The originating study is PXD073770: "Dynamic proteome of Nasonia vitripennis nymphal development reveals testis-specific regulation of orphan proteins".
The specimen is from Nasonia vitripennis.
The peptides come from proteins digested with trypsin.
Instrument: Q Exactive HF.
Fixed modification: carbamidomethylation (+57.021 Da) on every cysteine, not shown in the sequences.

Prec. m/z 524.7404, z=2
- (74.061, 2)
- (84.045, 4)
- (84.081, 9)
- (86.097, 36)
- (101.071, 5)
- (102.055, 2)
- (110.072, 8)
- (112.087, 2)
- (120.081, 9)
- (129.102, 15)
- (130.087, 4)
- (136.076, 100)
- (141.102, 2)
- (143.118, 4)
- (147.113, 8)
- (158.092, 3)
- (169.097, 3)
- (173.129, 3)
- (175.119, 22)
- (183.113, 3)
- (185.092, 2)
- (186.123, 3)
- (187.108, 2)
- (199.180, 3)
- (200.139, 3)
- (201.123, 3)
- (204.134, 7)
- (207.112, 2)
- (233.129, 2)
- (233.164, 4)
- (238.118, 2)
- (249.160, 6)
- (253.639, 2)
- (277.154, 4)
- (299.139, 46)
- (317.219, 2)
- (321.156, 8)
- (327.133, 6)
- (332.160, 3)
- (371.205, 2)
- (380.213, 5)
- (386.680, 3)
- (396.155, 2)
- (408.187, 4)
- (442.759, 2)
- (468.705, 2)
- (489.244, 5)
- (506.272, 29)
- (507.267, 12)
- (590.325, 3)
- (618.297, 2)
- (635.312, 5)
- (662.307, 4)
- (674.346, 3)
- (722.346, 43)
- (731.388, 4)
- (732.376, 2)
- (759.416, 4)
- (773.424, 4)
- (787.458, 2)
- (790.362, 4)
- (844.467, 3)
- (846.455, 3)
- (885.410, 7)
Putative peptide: YYSEPYAR (confidence 0.99)
Molecular formula: C49H65N11O15
Theoretical neutral mass: 1047.4662 Da
Precursor mass error: +0.1 ppm
Backbone bonds with an ion: 5 of 7
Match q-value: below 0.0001
Residues whose order the peaks leave open: P5-A7
Matched peaks:
84.045 Imm-E-H2O
102.055 Imm-E
112.087 Imm-R-NH3
136.076 Imm-Y
158.092 y1-NH3+
175.119 y1+
253.639 y4++
299.139 a2+
327.133 b2+
332.160 PYA internal
396.155 b3-H2O+
489.244 y4-NH3+
506.272 y4+
635.312 y5+
722.346 y6+
885.410 y7+